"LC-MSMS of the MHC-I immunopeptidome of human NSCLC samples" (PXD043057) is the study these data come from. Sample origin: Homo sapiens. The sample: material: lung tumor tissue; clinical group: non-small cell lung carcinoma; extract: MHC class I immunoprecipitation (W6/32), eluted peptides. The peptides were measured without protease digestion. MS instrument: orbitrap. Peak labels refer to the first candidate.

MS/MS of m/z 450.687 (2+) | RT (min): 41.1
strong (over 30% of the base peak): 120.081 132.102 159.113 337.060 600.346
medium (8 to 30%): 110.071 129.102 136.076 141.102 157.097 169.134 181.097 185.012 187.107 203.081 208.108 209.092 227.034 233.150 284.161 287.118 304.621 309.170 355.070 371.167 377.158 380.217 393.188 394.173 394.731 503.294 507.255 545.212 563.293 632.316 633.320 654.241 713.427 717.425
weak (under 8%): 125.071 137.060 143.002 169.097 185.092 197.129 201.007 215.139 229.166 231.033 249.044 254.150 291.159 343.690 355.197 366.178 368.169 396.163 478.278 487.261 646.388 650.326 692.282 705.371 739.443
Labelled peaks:
y2 +HM 287.118
y6 545.212
y7 +F 692.282
b2 +[Gln->pyro-Glu]-QP 209.092
b4-NH3 396.163
a2 181.097
imm H 110.071
imm F 120.081
Rank 1: [Gln->pyro-Glu]-QPFGGGSHM
Conf.: 90%
Other possibilities: n/a
Mods: cyclisation to pyroglutamate on the N-terminus
Calculated mass: 899.3596 Da
Bonds covered: 3 of 8
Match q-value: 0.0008
Source protein: Nuclear factor NF-kappa-B p100 subunit (NFKB2, Q00653)
Taxon: Homo sapiens